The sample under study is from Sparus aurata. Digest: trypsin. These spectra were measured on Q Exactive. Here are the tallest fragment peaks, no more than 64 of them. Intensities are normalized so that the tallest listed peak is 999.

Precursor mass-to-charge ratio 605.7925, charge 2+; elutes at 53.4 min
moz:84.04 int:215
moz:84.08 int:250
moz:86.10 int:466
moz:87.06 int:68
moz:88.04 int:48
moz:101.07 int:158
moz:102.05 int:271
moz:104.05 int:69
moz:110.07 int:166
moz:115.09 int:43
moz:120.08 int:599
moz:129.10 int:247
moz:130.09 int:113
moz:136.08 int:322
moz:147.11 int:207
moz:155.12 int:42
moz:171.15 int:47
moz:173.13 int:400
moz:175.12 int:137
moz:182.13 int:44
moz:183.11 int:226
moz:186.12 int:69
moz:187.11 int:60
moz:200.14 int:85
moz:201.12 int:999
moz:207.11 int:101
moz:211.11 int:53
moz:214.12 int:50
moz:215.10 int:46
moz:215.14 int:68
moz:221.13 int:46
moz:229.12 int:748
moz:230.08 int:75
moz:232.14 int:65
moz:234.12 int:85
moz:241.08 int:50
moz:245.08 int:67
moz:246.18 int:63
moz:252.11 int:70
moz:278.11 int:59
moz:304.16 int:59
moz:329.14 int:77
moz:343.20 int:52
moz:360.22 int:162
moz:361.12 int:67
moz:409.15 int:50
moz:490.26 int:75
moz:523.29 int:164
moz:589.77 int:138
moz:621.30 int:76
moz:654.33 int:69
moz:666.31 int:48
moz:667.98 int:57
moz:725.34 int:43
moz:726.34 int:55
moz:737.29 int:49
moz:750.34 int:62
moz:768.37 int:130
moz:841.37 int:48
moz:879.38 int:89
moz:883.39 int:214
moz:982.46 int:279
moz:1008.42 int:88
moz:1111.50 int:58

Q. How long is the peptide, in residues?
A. It contains 10 residues.

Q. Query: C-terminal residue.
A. It is lysine (K).

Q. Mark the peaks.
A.
147.11,y(1)
246.18,y(2)
360.22,y(3)
523.29,y(4)
654.33,y(5)
768.37,y(6)
883.39,y(7)
982.46,y(8)
1111.50,y(9)
229.12,b(2)
129.10,y(1)-H2O
130.09,y(1)-NH3
343.20,y(3)-NH3
211.11,b(2)-H2O
201.12,a(2)
186.12,int NV-CO
187.11,int VD-CO
214.12,int NV
215.10,int VD
230.08,int DN
278.11,int YN
329.14,int VDN
361.12,int DNM
409.15,int NMY
84.04,immonium E-H2O
84.08,immonium K-NH3
87.06,immonium N
88.04,immonium D
102.05,immonium E
104.05,immonium M
136.08,immonium Y

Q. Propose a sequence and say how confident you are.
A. VEVDNMYNVK (very strong, 99%)

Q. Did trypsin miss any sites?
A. Zero missed sites.

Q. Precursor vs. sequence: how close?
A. Since the calculated m/z is 605.7923, the error works out to +0.4 ppm.

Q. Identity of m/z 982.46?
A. The peak at m/z 982.46 belongs to y(8), i.e. the last 8 residues (VDNMYNVK), charge 1+.